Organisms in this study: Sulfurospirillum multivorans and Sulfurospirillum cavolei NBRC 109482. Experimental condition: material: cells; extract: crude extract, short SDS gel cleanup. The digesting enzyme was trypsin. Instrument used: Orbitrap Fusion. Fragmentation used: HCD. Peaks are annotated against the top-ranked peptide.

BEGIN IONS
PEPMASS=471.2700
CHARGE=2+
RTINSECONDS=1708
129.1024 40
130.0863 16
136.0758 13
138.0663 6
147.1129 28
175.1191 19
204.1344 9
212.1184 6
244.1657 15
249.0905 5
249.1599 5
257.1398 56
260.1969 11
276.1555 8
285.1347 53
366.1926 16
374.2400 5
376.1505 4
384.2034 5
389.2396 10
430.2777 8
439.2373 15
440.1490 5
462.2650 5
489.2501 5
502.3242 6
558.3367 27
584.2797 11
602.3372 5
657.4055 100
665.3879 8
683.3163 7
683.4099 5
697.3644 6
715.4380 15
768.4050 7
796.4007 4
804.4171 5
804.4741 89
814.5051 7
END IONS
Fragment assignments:
  175.1191 y(1) +R
  430.2777 y(4) +AAL
  558.3367 y(5) +Q
  657.4055 y(6) +V
  804.4741 y(7) +F
  285.1347 b(2) +HF
  384.2034 b(3) +V
  366.1926 b(3)-H2O
  257.1398 a(2)
  462.2650 precursor-H2O 2+
Putative peptide: HFVQAALR
Conf.: 0.99
Elemental formula: C43H68N14O10; Precursor error: +1.2 ppm; Share of listed intensity explained: 56%; Backbone bonds with an ion: 5 of 7; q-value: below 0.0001; Source protein: NADPH dehydrogenase (namA, A0AA86DXK0); Protein's organism: Sulfurospirillum multivorans; Stretches of unproven order: A5-L7